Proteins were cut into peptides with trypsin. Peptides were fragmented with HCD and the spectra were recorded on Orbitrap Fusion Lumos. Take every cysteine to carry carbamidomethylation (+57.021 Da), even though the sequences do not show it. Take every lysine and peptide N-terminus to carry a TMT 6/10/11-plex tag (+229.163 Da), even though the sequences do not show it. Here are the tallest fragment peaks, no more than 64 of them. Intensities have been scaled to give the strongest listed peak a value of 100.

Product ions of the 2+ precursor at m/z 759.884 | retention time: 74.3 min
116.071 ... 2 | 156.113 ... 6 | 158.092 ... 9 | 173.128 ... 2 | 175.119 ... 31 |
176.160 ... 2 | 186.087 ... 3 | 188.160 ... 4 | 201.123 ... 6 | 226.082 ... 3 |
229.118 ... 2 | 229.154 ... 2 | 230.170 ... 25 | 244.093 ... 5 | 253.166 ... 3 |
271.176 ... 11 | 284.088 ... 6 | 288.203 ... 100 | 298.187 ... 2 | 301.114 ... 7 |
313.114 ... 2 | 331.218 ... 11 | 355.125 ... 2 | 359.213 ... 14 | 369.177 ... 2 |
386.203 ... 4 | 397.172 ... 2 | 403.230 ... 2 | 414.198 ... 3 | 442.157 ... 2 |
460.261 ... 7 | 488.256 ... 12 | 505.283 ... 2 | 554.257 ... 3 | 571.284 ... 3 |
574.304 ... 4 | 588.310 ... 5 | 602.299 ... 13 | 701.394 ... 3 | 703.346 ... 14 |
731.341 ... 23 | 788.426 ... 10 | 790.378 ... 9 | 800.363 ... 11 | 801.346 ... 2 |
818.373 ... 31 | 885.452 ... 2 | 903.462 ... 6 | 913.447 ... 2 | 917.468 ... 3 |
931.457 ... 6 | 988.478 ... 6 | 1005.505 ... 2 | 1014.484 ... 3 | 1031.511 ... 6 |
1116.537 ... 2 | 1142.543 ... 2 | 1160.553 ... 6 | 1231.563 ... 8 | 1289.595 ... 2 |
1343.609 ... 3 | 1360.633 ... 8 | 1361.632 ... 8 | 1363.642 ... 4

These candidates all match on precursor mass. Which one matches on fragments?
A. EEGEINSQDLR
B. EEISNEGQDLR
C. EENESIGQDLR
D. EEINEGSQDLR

Candidate C, EENESIGQDLR.

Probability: 99%
Fragment assignments: {"y1-NH3": 158.092, "internal-SI-CO": 173.128, "y1": 175.119, "internal-GQ": 186.087, "internal-SI": 201.123, "internal-EN-H2O": 226.082, "internal-DL": 229.118, "tag ion": 230.170, "internal-EN": 244.093, "y2-NH3": 271.176, "y2": 288.203, "internal-GQD": 301.114, "a1": 331.218, "b1": 359.213, "y3-NH3": 386.203, "y3": 403.230, "internal-IGQD": 414.198, "a2": 460.261, "b2": 488.256, "y5-NH3": 571.284, "a3": 574.304, "y5": 588.310, "b3": 602.299, "y6": 701.394, "a4": 703.346, "b4": 731.341, "y7": 788.426, "a5": 790.378, "b5-H2O": 800.363, "b5-NH3": 801.346, "b5": 818.373, "a6": 903.462, "b6-H2O": 913.447, "y8": 917.468, "b6": 931.457, "b7": 988.478, "y9-NH3": 1014.484, "y9": 1031.511, "b8": 1116.537, "y10-H2O": 1142.543, "y10": 1160.553, "b9": 1231.563}